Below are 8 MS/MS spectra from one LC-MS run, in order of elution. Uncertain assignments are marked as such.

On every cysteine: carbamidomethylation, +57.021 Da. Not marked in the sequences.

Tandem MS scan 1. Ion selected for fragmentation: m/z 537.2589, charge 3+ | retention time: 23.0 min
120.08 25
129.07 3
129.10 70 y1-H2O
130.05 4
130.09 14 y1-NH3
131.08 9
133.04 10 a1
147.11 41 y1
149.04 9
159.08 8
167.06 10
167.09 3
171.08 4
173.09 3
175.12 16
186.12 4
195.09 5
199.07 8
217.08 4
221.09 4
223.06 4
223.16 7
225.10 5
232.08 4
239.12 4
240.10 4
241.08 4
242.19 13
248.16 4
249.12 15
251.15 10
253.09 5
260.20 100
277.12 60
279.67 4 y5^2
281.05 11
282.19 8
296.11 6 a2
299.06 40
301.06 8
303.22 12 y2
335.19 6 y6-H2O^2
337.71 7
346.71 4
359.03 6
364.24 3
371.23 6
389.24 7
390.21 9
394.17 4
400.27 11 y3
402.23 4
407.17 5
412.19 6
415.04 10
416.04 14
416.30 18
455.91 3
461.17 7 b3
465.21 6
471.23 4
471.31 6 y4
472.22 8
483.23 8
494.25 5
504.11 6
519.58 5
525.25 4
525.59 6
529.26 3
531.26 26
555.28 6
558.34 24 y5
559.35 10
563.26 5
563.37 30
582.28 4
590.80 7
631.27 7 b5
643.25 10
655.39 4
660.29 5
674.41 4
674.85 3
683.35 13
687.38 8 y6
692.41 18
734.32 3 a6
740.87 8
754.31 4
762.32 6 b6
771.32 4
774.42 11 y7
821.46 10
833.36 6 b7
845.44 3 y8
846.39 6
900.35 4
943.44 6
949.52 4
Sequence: CYHIGMASESAPRK with an M+3 precursor
Certainty: confident, 99%

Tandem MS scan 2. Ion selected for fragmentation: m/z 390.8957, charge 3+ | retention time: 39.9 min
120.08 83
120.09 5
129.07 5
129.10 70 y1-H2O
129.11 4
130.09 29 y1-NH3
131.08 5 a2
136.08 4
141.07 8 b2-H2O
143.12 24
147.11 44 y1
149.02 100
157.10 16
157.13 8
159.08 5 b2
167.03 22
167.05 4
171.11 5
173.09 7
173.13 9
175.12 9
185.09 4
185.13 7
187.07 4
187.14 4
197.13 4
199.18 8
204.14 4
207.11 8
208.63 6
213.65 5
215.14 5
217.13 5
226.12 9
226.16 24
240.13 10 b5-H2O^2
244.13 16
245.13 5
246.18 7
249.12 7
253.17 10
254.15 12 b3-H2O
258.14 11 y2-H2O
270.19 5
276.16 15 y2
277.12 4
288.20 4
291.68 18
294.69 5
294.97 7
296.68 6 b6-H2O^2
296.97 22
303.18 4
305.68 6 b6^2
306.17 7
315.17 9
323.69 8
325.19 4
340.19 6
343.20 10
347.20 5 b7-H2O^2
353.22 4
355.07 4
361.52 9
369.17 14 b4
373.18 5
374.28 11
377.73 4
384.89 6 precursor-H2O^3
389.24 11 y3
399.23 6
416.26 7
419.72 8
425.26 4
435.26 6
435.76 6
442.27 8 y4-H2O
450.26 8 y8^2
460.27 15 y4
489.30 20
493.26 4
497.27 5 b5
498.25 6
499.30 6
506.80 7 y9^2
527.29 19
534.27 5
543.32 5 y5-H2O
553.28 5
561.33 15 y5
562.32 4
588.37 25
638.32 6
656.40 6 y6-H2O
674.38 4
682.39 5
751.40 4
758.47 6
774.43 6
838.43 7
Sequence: GTID(-h2o)KLTALEK
Certainty: fairly confident, 90%

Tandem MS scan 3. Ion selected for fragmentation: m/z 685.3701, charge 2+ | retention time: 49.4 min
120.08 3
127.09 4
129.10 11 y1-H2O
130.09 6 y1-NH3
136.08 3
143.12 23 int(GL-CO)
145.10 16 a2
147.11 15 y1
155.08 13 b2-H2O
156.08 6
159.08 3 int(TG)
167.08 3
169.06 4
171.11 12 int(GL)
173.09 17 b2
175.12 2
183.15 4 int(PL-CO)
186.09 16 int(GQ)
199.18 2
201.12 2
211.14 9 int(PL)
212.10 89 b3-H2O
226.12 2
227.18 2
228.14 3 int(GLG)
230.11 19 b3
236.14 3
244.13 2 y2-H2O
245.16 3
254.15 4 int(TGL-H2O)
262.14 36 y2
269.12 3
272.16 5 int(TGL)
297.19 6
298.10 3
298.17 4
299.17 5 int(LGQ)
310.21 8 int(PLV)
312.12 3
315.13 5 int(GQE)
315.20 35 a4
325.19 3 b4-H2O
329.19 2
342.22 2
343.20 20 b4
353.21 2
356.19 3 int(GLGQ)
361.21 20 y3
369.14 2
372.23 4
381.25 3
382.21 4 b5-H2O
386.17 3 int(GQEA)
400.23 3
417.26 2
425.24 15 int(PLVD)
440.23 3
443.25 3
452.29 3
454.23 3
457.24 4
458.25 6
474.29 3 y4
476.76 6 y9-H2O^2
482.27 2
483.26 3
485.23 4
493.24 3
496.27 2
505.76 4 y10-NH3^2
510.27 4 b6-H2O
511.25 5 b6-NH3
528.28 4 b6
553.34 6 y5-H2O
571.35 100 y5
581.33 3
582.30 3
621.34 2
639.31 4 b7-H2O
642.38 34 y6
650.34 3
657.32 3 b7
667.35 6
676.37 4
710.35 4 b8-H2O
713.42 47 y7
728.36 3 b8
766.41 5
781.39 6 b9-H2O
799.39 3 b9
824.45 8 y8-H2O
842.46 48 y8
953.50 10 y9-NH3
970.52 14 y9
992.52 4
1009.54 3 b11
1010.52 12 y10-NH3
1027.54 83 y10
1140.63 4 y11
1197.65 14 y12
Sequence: ATGLGQEAAPLVDK
Certainty: confident, 99%

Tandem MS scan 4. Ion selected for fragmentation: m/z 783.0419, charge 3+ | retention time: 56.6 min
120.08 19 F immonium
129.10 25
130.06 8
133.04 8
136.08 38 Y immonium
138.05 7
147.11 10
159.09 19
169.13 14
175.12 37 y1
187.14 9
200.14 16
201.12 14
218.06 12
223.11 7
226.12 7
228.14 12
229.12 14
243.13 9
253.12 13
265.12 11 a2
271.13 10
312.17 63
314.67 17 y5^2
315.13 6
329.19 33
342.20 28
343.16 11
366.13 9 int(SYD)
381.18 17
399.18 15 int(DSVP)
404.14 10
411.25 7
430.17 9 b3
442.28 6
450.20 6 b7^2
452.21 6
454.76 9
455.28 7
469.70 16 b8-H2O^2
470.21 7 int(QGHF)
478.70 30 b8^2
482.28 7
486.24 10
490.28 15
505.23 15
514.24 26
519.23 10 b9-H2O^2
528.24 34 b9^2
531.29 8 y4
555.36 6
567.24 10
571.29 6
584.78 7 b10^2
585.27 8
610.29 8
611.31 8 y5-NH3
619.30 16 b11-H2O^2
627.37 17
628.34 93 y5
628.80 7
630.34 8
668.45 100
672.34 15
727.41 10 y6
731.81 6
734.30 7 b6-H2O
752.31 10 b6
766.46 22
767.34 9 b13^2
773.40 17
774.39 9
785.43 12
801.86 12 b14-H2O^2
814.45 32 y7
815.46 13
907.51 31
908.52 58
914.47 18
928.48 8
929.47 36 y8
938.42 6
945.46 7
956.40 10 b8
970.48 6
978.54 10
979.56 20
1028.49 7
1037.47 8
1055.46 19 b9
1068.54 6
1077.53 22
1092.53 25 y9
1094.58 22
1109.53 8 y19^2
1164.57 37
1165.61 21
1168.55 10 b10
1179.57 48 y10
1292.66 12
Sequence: EYHQGHFGVISYDSVPQIN(deam)R
Certainty: fairly confident, 85%
Other contenders: EYHQGHFGVISYDSVPQ(deam)INR - doubtful, 10%
These differ only in where the modification sits.

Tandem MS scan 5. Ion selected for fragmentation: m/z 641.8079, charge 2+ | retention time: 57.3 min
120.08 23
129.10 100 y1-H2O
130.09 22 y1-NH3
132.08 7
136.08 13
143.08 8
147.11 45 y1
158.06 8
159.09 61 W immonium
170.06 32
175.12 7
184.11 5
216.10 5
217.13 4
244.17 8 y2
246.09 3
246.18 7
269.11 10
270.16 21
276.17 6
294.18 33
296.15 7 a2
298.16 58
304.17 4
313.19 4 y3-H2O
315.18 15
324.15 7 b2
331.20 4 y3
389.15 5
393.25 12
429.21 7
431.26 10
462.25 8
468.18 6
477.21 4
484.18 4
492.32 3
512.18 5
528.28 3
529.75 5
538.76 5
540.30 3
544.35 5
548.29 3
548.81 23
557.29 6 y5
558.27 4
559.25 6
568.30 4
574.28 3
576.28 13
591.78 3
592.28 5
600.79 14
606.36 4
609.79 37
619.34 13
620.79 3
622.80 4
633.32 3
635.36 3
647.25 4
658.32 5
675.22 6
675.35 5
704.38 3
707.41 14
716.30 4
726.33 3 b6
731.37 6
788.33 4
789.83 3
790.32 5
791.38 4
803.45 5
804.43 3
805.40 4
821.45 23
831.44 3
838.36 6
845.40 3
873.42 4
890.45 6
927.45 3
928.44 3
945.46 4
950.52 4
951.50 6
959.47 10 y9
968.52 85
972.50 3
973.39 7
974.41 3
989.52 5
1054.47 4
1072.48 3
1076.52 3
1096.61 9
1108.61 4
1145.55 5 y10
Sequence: HWSDLSPESPK
Certainty: tentative, 60%

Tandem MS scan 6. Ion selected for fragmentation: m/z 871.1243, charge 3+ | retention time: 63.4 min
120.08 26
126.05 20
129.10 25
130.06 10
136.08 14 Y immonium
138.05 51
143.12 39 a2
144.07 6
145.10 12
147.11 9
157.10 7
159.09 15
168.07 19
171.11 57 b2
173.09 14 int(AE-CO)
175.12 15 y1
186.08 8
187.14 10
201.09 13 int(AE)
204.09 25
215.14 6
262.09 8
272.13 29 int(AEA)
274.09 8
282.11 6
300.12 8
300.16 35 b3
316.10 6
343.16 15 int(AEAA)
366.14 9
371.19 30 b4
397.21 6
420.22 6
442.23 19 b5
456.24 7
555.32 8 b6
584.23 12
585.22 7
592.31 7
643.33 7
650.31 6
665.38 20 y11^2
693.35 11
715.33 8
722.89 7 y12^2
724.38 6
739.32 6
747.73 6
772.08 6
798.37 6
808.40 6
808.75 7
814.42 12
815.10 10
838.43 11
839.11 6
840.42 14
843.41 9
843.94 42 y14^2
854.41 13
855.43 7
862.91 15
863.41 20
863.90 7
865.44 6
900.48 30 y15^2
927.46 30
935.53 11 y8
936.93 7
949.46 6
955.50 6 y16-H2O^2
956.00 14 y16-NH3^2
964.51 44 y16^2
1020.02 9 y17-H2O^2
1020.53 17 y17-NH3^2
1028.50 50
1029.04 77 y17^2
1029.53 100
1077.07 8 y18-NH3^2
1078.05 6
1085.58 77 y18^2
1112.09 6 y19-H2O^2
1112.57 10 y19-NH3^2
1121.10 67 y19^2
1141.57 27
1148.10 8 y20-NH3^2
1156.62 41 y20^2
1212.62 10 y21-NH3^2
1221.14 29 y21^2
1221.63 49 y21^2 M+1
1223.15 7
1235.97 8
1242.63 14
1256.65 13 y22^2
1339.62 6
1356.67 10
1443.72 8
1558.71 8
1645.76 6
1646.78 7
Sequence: VAEAALEQINQDRTHGYILSLNR
Certainty: leaning, 75%

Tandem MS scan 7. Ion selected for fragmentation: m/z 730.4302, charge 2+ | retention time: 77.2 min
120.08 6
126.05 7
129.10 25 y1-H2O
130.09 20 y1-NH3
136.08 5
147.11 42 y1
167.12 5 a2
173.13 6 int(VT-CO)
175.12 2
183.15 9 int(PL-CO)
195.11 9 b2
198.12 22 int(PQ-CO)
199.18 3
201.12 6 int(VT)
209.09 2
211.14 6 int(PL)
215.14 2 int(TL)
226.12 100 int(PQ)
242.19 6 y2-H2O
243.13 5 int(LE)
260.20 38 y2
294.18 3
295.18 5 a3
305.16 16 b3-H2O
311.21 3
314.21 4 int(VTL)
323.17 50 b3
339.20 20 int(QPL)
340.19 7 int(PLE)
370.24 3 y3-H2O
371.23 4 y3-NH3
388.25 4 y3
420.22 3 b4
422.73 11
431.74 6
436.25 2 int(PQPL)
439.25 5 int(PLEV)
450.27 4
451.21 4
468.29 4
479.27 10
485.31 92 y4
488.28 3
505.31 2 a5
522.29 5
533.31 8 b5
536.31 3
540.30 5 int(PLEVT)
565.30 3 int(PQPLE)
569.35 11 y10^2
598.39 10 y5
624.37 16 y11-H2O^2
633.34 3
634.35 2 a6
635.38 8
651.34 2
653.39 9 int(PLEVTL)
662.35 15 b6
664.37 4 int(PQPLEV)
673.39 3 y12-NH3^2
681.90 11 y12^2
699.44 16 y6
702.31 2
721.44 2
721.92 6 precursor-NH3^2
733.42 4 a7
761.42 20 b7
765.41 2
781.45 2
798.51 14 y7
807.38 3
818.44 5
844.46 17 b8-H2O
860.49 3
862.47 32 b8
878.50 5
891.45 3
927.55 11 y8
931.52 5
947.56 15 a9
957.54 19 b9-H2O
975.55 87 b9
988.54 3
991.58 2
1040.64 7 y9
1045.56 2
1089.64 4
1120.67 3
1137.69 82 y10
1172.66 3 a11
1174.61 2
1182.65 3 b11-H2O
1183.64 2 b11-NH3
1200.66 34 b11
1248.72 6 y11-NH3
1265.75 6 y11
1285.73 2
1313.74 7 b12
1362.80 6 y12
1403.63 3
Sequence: PPQPLEVTLPQIK
Certainty: confident, 99%

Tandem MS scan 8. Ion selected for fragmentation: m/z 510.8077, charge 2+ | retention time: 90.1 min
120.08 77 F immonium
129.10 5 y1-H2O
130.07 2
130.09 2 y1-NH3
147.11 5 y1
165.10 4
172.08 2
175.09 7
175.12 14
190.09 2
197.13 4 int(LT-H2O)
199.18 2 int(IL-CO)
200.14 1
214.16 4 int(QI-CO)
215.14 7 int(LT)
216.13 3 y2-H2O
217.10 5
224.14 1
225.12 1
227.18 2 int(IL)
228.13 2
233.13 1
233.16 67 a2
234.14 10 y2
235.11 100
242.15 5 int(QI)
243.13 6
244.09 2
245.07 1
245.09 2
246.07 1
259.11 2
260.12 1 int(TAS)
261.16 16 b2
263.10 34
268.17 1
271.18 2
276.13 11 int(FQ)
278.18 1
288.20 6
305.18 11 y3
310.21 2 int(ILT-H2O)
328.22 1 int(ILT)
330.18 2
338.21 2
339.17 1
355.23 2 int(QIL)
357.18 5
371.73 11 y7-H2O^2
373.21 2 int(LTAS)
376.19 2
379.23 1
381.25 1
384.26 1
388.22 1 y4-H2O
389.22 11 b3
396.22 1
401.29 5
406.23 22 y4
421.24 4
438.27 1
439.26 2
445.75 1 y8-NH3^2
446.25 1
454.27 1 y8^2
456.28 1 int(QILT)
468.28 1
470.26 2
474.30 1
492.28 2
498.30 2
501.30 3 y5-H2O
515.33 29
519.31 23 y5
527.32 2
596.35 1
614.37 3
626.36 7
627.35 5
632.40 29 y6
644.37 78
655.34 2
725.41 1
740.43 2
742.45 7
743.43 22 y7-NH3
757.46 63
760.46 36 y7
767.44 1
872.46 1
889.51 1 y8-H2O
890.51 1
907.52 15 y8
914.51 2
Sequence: LFQILTASK
Certainty: confident, 99%

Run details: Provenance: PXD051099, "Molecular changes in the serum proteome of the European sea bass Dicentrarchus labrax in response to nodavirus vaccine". The sample comes from Dicentrarchus labrax. Serum proteins run briefly into SDS-PAGE, excised as a single band, trypsin digested; peptides separated by reverse-phase nanoLC (Vanquish Neo) and analysed label-free on an Orbitrap Exploris 480. Sample conditions: material: blood serum. Digestion protease: trypsin. The mass spectrometer used for acquisition was Orbitrap Exploris 480.